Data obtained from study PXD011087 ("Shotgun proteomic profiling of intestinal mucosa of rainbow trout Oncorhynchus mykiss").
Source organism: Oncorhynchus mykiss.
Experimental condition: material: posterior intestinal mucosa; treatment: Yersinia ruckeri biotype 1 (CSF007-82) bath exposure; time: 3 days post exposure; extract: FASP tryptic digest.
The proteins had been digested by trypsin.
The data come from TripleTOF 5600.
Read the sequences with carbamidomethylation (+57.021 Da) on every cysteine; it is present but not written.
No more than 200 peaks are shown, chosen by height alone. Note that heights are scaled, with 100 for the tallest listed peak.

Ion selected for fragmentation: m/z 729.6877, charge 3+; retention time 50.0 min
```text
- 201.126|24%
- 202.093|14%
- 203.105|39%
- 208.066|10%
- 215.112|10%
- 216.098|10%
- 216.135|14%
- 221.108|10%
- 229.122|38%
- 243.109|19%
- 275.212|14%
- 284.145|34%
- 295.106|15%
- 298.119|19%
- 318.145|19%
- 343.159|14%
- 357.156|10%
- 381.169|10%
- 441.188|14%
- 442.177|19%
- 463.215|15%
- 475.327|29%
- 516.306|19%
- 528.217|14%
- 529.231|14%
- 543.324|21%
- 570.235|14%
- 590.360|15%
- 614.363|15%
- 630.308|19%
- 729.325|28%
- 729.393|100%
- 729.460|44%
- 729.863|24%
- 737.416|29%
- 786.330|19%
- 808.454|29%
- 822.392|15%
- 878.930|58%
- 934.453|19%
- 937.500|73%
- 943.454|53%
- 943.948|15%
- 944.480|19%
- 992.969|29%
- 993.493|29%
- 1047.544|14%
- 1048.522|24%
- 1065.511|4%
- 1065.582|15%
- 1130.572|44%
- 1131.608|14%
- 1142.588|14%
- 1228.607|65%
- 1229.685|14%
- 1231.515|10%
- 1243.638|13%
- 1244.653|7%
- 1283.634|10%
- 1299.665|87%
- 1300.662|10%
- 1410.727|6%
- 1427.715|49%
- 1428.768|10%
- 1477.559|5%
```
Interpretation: TTVENSQQAYQEAFDISKK, probability 99%
PTMs: none | Elemental formula: C94H147N25O35 | Share of listed intensity explained: 46% | Bonds covered: 12 of 18 | Order taken from the database: N5-Q7, Y10-Q11, I16-S17
Fragment annotation: 201.126 int TV, 203.105 b2, 216.098 int SQ, 216.135 int SK, 275.212 y2, 475.327 y4, 590.360 y5, 737.416 y6, 808.454 y7, 878.930 y15 2+, 934.453 y16-H2O 2+, 937.500 y8, 943.454 y16 2+, 943.948 y16 2+ 13C, 992.969 y17 2+, 1047.544 y9-H2O, 1048.522 y9-NH3, 1228.607 y10, 1299.665 y11, 1300.662 y11 13C, 1427.715 y12